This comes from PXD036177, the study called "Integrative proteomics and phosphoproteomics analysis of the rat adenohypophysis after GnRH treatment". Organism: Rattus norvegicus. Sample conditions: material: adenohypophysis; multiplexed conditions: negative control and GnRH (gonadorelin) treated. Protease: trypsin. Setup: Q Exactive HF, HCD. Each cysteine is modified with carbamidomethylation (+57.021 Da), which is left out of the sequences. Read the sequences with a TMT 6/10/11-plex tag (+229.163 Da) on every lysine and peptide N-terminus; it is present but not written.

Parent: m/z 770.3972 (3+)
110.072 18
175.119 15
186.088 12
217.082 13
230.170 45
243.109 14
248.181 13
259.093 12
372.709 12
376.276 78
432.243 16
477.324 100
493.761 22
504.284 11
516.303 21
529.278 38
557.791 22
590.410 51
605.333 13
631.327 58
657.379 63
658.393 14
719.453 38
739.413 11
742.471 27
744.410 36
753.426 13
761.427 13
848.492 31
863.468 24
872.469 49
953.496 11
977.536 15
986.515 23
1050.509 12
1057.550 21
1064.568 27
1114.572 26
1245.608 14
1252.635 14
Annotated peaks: {"int(NA)": 186.088, "int(TD)": 217.082, "whole tag": 230.170, "int(QN)": 243.109, "int(EE)": 259.093, "y1": 376.276, "y2": 477.324, "b3": 516.303, "y3": 590.410, "b4": 631.327, "y4": 719.453, "b5": 744.410, "y5": 848.492, "b6": 872.469, "y6": 977.536, "b7": 986.515, "b8": 1057.550, "y7": 1064.568, "b9": 1114.572, "b10": 1245.608, "y9": 1252.635}
Call: NATDLQNAGMSEEELTK
P(correct): 99%
Error: +3.3 ppm